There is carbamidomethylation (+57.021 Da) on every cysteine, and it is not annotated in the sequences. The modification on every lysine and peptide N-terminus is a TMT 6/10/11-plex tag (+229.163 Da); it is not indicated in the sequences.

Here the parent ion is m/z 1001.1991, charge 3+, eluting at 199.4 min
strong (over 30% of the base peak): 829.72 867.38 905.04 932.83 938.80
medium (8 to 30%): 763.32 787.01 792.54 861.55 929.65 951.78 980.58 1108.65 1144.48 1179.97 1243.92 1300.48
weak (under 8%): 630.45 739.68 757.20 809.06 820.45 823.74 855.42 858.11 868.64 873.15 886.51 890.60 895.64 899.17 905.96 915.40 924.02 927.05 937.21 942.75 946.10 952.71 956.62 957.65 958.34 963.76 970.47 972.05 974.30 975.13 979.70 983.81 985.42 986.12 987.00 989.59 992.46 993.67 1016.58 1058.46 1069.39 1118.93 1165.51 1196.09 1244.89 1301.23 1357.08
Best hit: SYPAHTEEDKQIQTEAAQLLTGL
Confidence: good, 90%
Also possible: none
Modifications: only the fixed ones; Formula: C126[13C]8H215N31[15N]2O44; Precursor mass error: -1.8 ppm; Matched intensity: 63%; Cleavages seen: 10 of 22; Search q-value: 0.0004; From protein: Regulator of microtubule dynamics protein 1 (Rmdn1, Q4G069); Organism: Rattus norvegicus; Neutral mass: 3000.575 Da
Fragment ions: b16+++ = 763.32 | b17+++ = 787.01 | b18+++ = 829.72 | b19+++ = 867.38 | b11++ = 873.15 | b20+++ = 905.04 | y9+ = 915.40 | b12++ or y15++ = 929.65 | b21+++ = 938.80 | b13++ = 993.67 | b15++ = 1108.65 | b8+ or y11+ = 1144.48 | b17++ = 1179.97 | b18++ = 1243.92 | b19++ = 1300.48

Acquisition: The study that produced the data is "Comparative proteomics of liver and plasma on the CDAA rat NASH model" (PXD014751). Organism of origin: Rattus norvegicus. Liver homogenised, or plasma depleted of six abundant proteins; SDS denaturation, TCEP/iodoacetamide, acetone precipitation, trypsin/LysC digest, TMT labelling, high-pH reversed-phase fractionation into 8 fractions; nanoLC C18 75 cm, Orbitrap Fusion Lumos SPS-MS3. For digestion, trypsin was used. Run on Orbitrap Fusion Lumos, fragmented with CID. Fragments were measured at unit resolution, so match them within 0.5 m/z.